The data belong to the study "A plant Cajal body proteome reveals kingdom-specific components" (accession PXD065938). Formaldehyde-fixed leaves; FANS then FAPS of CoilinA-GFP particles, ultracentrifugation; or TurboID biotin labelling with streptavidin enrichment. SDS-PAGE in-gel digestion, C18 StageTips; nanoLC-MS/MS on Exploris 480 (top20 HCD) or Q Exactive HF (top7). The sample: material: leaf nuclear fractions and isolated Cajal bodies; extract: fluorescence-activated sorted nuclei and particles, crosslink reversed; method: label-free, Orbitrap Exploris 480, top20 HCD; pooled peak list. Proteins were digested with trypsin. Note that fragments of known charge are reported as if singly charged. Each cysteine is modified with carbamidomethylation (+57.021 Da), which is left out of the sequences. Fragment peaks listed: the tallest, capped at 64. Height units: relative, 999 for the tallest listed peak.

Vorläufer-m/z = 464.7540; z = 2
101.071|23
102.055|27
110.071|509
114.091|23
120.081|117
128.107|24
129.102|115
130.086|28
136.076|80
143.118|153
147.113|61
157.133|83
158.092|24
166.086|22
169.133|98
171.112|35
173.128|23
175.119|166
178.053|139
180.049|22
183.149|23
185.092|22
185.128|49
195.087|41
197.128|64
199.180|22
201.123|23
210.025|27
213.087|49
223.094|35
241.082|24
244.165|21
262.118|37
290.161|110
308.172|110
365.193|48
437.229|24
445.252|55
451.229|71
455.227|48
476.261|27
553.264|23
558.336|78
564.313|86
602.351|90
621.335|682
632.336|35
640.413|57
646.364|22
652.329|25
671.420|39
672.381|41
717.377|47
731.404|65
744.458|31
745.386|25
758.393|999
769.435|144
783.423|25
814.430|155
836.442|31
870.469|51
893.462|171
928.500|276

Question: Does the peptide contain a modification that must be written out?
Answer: None to report.

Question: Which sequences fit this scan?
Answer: GLHGIFER (confident)

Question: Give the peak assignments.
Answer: y6 at 758.393 | y5 at 621.335 | immonium H at 110.071 | p at 928.500 | y1 at 175.119 | a2 at 143.118 | immonium F at 120.081 | b3 at 308.172 | b3-H2O at 290.161 | y4 at 564.313 | y3 at 451.229 | b4 at 365.193 | int. HG at 195.087 | b2 at 171.112 | immonium E at 102.055 | y1-NH3 at 158.092

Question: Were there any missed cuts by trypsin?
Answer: Count: 0.

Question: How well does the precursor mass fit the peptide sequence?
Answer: The error is +0.9 ppm relative to the theoretical m/z of 464.7536.

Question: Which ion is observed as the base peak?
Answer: m/z 758.393 is identified as y6, representing the last 6 residues (HGIFER), charge 1+.